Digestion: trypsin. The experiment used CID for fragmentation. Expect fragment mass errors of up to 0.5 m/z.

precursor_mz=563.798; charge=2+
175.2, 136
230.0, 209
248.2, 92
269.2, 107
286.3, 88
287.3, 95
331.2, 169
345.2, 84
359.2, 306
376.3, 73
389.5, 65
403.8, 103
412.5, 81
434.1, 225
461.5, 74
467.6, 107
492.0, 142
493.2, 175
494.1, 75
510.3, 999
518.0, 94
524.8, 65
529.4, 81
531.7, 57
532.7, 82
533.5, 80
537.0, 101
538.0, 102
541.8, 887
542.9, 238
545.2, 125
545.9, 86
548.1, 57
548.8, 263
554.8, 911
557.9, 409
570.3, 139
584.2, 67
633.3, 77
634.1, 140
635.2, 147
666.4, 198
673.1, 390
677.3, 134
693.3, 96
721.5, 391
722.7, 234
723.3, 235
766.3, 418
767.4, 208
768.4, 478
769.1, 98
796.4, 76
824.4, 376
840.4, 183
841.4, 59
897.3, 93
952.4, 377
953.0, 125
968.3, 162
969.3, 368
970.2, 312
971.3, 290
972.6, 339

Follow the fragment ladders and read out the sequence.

Neutral mass 1125.581 Da (precursor m/z 563.798, 2+).

y series from the C-terminal end, starting value H2O + H+ (19.018):
y1 175.2: +156.2 = R
y? 693.3: +518.1 = a gap, not read here
y? 840.4: +147.1 = F
What is left from the last y ion to MH+: 286.2 = G with the terminal +229.16

b series from the N-terminal end, starting value H+ (1.007):
b1 287.3: +286.3 = G with the terminal +229.16
b2 434.1: +146.8 = F
b4 666.4: +232.3 = a gap that could be M + T
b5 723.3: +56.9 = G
b6 824.4: +101.1 = T
b7 952.4: +128.0 = Q
(MH+ - H2O) less the final b ion: 156.2 = R

Result: (tmt)-GF[gap 232.3]GTQR, incomplete where a mass is shown.

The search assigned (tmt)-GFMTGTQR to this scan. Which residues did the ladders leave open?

MT weighs 232.088, for the gap of 232.3.
The peptide's calculated mass is 1125.580 Da.

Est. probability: 0.98
Matched peaks: y1 175.2, b1 287.3, b2 434.1, y5-NH3 545.2, precursor-H2O^2+ 554.8, b4 666.4, y6 693.3, b5 723.3, a6 796.4, b6 824.4, y7 840.4, y7 M+1 841.4, b7 952.4